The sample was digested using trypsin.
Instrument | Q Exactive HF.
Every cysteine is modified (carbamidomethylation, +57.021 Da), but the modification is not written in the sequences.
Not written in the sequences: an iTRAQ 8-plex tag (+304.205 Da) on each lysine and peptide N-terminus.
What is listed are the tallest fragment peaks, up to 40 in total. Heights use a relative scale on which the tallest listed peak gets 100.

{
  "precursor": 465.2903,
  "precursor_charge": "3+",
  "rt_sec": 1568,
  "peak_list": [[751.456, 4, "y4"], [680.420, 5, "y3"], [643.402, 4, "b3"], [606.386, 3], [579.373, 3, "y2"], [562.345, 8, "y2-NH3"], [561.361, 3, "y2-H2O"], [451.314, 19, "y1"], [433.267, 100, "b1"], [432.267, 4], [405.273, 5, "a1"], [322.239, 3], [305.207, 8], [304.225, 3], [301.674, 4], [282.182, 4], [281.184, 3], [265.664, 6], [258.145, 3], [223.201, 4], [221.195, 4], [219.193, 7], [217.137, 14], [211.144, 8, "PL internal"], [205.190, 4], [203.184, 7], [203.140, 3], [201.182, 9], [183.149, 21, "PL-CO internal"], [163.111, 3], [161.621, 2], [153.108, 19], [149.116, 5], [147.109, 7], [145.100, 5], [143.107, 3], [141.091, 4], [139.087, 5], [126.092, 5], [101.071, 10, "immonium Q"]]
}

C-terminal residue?
That is lysine (K).

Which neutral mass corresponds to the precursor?
1392.849 Da; that is (m/z − 1.00728) times 3.

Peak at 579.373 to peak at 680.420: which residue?
Observed 101.047, residue mass 101.048, matched to threonine (T).

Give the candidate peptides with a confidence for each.
1) QPLATQK - 99%

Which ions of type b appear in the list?
b1 and b3.

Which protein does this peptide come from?
Microtubule associated protein 1B (MAP1B, A0A452EI94), residues 513 to 519.